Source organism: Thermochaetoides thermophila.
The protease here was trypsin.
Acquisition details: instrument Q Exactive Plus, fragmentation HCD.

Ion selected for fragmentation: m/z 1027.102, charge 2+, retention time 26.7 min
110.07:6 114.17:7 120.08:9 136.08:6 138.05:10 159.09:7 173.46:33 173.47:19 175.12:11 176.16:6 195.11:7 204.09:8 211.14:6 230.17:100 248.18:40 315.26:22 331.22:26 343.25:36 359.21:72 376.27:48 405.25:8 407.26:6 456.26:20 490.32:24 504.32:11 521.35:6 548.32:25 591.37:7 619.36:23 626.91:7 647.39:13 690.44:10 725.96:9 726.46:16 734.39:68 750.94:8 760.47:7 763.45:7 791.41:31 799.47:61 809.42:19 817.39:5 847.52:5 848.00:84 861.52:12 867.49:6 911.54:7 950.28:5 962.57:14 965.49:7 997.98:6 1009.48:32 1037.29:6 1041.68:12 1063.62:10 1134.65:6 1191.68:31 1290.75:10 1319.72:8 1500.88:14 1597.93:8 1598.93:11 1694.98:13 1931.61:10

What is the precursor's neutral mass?
It comes to 2052.189 Da, via (m/z − 1.00728) × 2.

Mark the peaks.
- int. PP, 195.11
- int. PL, 211.14
- whole tag, 230.17
- a1, 331.22
- b1, 359.21
- y1, 376.27
- int. PPPL, 405.25
- int. PPLV, 407.26
- b2, 456.26
- int. PPPLV, 504.32
- y3, 548.32
- y4, 647.39
- y13++, 750.94
- y5, 760.47
- b5, 763.45
- y14++, 799.47
- y15++, 848.00
- y6, 861.52
- y7, 962.57
- y8, 1063.62
- y9, 1134.65
- y10, 1191.68
- y11, 1290.75
- y13, 1500.88
- y14, 1597.93
- y14 isotope, 1598.93
- y15, 1694.98

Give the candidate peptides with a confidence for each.
(+229.16)-EPPPLVGATTTIVGDK(+229.16) - 0.99

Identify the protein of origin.
Putative sporulation-related protein (CTHT_0047720, G0SAT6, Chaetomium thermophilum), residues 259 to 274.

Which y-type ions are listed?
y1, y3, y4, y5, y6, y7, y8, y9, y10, y11, y13, y14 and y15.